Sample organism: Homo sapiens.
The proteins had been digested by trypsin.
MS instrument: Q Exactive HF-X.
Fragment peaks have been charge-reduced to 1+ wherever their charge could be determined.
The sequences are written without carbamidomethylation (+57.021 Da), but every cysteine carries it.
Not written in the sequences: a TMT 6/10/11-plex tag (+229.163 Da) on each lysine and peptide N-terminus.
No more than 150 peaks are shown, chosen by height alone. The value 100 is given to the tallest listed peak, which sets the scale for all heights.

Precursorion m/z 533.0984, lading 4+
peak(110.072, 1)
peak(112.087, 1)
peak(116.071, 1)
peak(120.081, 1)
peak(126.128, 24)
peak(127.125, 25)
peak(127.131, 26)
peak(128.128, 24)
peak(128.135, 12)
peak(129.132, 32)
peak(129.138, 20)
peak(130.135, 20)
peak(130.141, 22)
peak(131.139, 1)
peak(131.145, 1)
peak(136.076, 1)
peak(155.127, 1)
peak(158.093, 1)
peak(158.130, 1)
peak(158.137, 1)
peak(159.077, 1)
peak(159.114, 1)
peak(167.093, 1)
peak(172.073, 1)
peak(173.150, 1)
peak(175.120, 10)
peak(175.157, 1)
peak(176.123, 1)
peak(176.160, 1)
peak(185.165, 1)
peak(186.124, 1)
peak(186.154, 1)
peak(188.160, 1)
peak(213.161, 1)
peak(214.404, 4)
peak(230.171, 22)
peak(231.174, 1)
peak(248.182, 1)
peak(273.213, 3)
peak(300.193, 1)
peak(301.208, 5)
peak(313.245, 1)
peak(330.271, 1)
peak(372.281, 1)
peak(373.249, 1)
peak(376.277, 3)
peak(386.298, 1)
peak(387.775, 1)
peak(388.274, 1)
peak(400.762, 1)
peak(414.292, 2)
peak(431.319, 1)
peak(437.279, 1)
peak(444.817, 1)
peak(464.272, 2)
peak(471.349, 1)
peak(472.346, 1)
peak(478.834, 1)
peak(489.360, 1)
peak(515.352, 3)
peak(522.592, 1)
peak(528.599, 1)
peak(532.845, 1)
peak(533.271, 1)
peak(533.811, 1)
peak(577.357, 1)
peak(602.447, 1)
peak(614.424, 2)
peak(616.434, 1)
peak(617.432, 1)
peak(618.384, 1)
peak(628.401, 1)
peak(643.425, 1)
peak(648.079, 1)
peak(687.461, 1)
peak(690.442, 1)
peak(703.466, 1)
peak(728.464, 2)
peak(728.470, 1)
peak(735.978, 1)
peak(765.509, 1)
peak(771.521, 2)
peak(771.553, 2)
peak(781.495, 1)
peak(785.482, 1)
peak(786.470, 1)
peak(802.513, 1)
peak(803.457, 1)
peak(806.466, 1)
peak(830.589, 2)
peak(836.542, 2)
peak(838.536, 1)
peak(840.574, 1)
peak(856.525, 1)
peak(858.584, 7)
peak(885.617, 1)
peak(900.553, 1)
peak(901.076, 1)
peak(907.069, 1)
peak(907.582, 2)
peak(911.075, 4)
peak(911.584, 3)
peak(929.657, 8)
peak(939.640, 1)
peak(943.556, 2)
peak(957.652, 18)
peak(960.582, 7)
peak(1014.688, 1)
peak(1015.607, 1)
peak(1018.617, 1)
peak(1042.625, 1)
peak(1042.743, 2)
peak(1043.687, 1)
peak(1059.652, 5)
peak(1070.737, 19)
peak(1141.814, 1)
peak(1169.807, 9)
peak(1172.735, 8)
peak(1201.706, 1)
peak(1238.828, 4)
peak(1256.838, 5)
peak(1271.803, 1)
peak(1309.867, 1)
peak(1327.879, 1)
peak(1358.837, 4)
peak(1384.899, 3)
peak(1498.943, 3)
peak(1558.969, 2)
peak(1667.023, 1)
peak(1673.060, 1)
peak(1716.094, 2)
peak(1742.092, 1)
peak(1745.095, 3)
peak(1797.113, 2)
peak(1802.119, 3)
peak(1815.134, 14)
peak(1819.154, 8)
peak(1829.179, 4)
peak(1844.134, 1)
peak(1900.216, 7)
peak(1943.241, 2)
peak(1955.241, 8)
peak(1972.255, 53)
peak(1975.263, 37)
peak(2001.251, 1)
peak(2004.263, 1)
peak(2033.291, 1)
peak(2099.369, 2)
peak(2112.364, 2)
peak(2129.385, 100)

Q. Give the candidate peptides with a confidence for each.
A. ALKSVLVSAGNVKR - 99%

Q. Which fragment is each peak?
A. 175.12 -> y1, 373.25 -> y4 2+, 802.51 -> y5, 437.28 -> y6 2+, 960.58 -> y7, 1059.65 -> y8, 1172.74 -> y9, 1271.80 -> y10, 1358.84 -> y11, 1716.09 -> y12, 1829.18 -> y13, 301.21 -> b1, 414.29 -> b2, 771.55 -> b3, 858.58 -> b4, 957.65 -> b5, 1070.74 -> b6, 1169.81 -> b7, 1256.84 -> b8, 1327.88 -> b9, 1384.90 -> b10, 1498.94 -> b11, 158.09 -> y1-NH3, 515.35 -> y2-NH3, 614.42 -> y3-NH3, 728.46 -> y4-NH3, 785.48 -> y5-NH3, 856.53 -> y6-NH3, 943.56 -> y7-NH3, 1042.63 -> y8-NH3, 840.57 -> b4-H2O, 939.64 -> b5-H2O, 1238.83 -> b8-H2O, 1309.87 -> b9-H2O, 273.21 -> a1, 386.30 -> a2, 830.59 -> a4, 929.66 -> a5, 1042.74 -> a6, 1141.81 -> a7, 528.60 -> precursor-H2O 4+, 2129.39 -> precursor, 300.19 -> int. SVL, 628.40 -> int. GNVK, 112.09 -> imm(R-NH3), 230.17 -> whole tag, 126.13 -> reporter ion, 127.13 -> reporter ion, 127.13 -> reporter ion, 128.13 -> reporter ion, 128.14 -> reporter ion, 129.13 -> reporter ion, 129.14 -> reporter ion, 130.14 -> reporter ion, 130.14 -> reporter ion, 131.14 -> reporter ion, 131.15 -> reporter ion, 176.12 -> y1 M+1, 231.17 -> whole tag M+1

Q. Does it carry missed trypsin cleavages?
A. Yes, 2: after K3 and K13.

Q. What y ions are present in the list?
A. y1, y4, y5, y6, y7, y8, y9, y10, y11, y12 and y13.

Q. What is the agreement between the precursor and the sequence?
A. The error is -0.9 ppm, given a calculated m/z of 533.0989.

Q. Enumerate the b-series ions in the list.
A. b1, b2, b3, b4, b5, b6, b7, b8, b9, b10 and b11.